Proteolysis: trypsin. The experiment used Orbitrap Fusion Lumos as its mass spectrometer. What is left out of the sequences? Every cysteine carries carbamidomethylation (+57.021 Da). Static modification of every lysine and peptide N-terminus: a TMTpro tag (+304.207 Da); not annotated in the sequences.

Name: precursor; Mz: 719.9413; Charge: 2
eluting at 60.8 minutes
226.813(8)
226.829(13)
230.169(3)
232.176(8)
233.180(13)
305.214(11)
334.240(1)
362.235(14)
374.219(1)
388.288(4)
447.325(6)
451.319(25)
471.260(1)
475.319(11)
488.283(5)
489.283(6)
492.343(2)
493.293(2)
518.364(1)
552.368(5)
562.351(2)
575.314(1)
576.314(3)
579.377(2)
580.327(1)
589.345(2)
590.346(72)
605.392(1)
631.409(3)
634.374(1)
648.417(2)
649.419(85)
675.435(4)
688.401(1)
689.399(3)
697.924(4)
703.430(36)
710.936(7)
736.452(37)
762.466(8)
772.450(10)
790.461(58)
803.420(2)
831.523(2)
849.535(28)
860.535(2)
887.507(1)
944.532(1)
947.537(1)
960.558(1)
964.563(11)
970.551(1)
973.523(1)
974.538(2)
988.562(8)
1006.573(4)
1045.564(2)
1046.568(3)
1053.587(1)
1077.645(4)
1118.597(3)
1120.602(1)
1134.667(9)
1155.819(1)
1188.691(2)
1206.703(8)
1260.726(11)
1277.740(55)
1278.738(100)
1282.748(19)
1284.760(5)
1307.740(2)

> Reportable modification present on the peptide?
Negative.

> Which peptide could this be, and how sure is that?
#1 GLDLSPTK - secure

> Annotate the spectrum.
451.32 [y1], 552.37 [y2], 649.42 [y3], 736.45 [y4], 849.54 [y5], 964.56 [y6], 1077.65 [y7], 362.24 [b1], 475.32 [b2], 590.35 [b3], 703.43 [b4], 790.46 [b5], 887.51 [b6], 988.56 [b7], 631.41 [y3-H2O], 831.52 [y5-H2O], 947.54 [y6-NH3], 772.45 [b5-H2O], 970.55 [b7-H2O], 334.24 [a1], 447.33 [a2], 562.35 [a3], 675.44 [a4], 762.47 [a5], 710.94 [p-H2O++], 305.21 [cleaved tag]